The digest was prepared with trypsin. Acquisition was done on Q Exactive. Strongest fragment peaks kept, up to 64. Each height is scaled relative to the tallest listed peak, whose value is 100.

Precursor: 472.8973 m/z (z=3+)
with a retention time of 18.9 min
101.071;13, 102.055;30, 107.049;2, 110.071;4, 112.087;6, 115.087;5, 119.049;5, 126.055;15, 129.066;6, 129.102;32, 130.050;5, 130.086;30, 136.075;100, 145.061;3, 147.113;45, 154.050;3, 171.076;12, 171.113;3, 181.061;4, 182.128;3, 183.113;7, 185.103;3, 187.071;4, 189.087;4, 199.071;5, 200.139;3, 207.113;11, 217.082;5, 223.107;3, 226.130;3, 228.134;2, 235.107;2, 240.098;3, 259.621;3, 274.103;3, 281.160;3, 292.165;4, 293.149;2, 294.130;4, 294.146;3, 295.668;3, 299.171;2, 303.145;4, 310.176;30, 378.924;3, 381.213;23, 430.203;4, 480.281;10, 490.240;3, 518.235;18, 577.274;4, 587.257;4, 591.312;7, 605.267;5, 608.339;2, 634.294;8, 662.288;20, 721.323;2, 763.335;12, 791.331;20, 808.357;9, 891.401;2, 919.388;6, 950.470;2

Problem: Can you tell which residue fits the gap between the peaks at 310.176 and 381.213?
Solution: The two peaks differ by 71.037; this matches alanine (A), residue mass 71.037.

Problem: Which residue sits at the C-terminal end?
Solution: Lysine, i.e. K.

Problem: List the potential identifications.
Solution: ESYRSGEQVAYK - 0.99

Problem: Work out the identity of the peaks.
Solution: 101.071 is Q immonium; 102.055 is a(1); 112.087 is R-NH3 immonium; 129.102 is y(1)-H2O; 130.086 is y(1)-NH3; 136.075 is Y immonium; 145.061 is internal-SG; 147.113 is y(1); 171.113 is internal-VA; 187.071 is internal-GE; 189.087 is a(2); 199.071 is b(2)-H2O; 200.139 is internal-QV-CO; 207.113 is internal-AY-CO; 217.082 is b(2); 228.134 is internal-QV; 235.107 is internal-AY; 259.621 is b(4)-H2O++; 274.103 is internal-SGE; 292.165 is y(2)-H2O; 293.149 is y(2)-NH3; 299.171 is internal-QVA; 310.176 is y(2); 381.213 is y(3); 430.203 is internal-RSGE; 480.281 is y(4); 518.235 is b(4)-H2O; 591.312 is y(5)-NH3; 605.267 is b(5)-H2O; 608.339 is y(5); 662.288 is b(6)-H2O; 791.331 is b(7)-H2O; 919.388 is b(8)-H2O